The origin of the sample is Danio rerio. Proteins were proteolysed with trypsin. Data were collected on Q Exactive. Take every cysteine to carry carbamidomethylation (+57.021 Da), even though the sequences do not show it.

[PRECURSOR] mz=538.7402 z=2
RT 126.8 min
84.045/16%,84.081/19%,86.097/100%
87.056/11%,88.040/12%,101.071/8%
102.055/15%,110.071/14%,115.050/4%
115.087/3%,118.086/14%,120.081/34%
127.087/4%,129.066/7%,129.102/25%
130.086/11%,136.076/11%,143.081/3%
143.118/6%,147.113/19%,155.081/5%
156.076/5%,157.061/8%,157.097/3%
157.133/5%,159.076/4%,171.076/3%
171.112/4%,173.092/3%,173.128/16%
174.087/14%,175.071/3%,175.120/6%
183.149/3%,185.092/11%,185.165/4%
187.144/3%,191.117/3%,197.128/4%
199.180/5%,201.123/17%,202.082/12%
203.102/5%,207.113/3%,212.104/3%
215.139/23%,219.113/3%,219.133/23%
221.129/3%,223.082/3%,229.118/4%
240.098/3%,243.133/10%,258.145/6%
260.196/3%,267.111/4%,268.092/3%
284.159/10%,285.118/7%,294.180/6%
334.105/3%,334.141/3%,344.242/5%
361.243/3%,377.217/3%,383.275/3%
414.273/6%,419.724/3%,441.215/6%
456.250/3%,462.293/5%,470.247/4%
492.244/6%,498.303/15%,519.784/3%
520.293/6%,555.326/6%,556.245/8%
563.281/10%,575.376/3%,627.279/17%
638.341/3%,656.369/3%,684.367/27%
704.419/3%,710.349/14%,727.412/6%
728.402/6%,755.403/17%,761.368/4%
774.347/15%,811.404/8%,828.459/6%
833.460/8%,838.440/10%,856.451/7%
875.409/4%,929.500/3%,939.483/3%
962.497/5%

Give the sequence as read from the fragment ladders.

The 2+ precursor ion, m/z 538.7402, has neutral mass 1075.466 Da.

y-ion series, C-terminus onward, starting at 19.018 (water plus a proton):
y1 147.113: +128.095 = K
y2 294.180: +147.067 = F
y3 441.215: +147.035 = M(+15.99)
y4 556.245: +115.030 = D
y5 627.279: +71.034 = A
y6 774.347: +147.068 = F
End of the y ladder to MH+: 302.13 = a gap of unknown composition

From these steps alone: [302.13]FADM[+15.9949]FK.

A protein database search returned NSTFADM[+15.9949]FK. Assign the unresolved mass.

- NST: calculated 302.123, observed 302.13
Peptide mass: 1075.464 Da (calculated).

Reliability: 99%
What each peak is:
ion	m/z
Imm-K-NH3	84.08
a1	87.06
Imm-D	88.04
Imm-F	120.08
y1-H2O	129.10
y1-NH3	130.09
y1	147.11
a2	174.09
b2	202.08
b3-H2O	285.12
y2	294.18
y3-CH4SO	377.22
y3	441.22
y4-CH4SO	492.24
y4	556.25
y5-CH4SO	563.28
y5	627.28
y6-CH4SO	710.35
y6	774.35